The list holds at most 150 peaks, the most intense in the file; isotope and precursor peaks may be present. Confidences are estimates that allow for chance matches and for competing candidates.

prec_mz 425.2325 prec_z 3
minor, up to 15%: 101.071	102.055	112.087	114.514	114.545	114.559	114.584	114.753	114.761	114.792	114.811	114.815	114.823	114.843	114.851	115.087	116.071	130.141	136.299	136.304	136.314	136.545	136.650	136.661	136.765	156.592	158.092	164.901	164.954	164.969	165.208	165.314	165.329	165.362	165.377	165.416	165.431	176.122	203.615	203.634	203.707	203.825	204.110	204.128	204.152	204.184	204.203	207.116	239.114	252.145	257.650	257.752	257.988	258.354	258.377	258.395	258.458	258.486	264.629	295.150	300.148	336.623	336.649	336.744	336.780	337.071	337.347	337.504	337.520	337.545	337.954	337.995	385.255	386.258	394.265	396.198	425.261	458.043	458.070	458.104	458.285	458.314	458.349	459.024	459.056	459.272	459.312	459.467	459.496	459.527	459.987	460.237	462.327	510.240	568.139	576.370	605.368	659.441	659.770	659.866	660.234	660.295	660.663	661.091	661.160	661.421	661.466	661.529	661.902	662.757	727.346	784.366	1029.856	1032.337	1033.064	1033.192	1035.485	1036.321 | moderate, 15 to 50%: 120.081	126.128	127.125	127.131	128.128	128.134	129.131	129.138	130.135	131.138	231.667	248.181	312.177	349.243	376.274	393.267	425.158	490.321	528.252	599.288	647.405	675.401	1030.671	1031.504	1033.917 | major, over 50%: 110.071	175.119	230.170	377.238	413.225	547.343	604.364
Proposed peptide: (tmt)-FIGGAADTHR
Reliability: 99%
Mods: a TMT 6/10/11-plex tag on the N-terminus
Calculated mass: 1272.6778 Da
Share of listed intensity explained: 52%
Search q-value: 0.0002
Species: Mus musculus
Neutral mass: 1272.676 Da
Residues whose order the peaks leave open: none
Matched peaks:
175.119 y1
604.364 b4
110.071 immonium H
413.225 y3
377.238 b1
230.170 tag ion
547.343 b3
129.131 reporter
528.252 y4
130.135 reporter
129.138 reporter
128.128 reporter
126.128 reporter
599.288 y5
128.134 reporter
127.131 reporter
675.401 b5
312.177 y2
647.405 a5
127.125 reporter
131.138 reporter
490.321 b2
349.243 a1
120.081 immonium F
300.148 y5(2+)
576.370 a4
130.141 reporter
158.092 y1-NH3
207.116 y3(2+)
295.150 y2-NH3
605.368 b4 iso1
264.629 y4(2+)
112.087 immonium R-NH3
239.114 int(TH)
462.327 a2
784.366 y8
156.592 y2(2+)
510.240 y4-H2O
396.198 y3-NH3
176.122 y1 iso1
727.346 y7

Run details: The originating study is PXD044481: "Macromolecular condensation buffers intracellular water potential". The sample derives from Mus musculus. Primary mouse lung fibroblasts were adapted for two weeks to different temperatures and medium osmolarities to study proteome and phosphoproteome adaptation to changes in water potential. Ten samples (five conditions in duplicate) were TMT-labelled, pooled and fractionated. Recorded for this sample: material: primary lung fibroblasts; tmt channels: control, hypoosmotic, hyperosmotic, low temperature, high temperature (duplicates) mixed in one run. Digest: trypsin. Fragmentation: HCD; instrument: Q Exactive.